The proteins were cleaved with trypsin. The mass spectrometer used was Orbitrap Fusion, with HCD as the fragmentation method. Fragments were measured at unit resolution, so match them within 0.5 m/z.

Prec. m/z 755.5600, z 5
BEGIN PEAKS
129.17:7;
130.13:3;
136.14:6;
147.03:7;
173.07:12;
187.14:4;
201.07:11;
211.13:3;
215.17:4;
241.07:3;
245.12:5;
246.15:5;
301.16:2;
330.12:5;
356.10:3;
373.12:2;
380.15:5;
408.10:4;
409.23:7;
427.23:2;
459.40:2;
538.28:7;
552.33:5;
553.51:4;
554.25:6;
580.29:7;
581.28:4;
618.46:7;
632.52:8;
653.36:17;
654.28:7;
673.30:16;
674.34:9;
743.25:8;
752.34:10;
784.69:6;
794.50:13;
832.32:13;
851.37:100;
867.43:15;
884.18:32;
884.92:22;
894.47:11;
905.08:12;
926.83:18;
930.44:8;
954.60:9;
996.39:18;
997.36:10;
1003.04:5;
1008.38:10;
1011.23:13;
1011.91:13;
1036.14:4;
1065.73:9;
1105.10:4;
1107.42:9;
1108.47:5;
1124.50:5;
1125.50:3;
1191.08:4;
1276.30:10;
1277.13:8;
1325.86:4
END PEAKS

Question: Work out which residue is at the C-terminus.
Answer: Residue: lysine (K).

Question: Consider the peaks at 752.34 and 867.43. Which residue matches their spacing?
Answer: The residue matching the gap of 115.09 is aspartate (D), residue mass 115.03.

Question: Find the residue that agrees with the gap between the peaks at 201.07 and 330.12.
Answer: They sit 129.05 apart, and that matches glutamate (E) (residue mass 129.04).

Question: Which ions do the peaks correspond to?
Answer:
- y1, 147.03
- y3, 409.23
- y4, 538.28
- y5, 653.36
- y6, 752.34
- y7, 867.43
- y8, 996.39
- y9, 1124.50
- y26^3, 1011.23
- y27^3, 1065.73
- b2, 201.07
- b3, 330.12
- b5, 580.29
- b6, 743.25
- b20^2, 1191.08
- b20^3, 794.50
- b21^3, 832.32
- b22^2, 1276.30
- b22^3, 851.37
- b23^2, 1325.86
- b23^3, 884.18
- b24^3, 926.83
- y1-H2O, 129.17
- y9-NH3, 1107.42
- a2, 173.07
- b26^3 or b9-NH3, 1008.38
- immonium Y, 136.14
- y5 M+1, 654.28
- y8 M+1, 997.36
- y9-NH3 M+1, 1108.47

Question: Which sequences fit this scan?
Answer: AEELHYPQGEHRADYDREALLGVQEDVDEYVK
Conf.: confident, 99%
Other possibilities: none